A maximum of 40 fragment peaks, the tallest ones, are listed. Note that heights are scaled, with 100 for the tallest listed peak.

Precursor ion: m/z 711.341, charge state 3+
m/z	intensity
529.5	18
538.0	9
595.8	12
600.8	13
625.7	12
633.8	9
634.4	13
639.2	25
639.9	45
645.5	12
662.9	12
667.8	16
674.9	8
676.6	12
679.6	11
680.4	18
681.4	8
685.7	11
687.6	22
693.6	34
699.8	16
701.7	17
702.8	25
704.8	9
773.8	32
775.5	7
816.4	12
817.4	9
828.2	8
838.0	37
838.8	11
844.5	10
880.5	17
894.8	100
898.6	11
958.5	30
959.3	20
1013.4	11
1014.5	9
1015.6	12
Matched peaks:
m/z 529.5: y4
m/z 701.7: y6
m/z 538.0: y9²⁺
m/z 595.8: y10²⁺
m/z 838.0: y14²⁺
m/z 894.8: y15²⁺
m/z 958.5: y16²⁺
m/z 844.5: b7
m/z 773.8: y13²⁺ or b6
Putative peptide: SEKLEWAVDEEDTARPEK
Confidence in the match: 99%
Modified residues: none
Formula: C91H142N24O35
Share of listed intensity explained: 37%
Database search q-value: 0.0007
Protein's organism: Homo sapiens
Precursor neutral mass: 2131.001 Da
Order taken from the database: S1-E2, E5-A7, E10-D12, T13-A14, R15-K18

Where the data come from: The sample originates from Homo sapiens. The peptides come from proteins digested with trypsin. The measurements used LTQ Orbitrap Velos as the mass spectrometer and CID for fragmentation. Fragment m/z values are accurate only to about 0.5.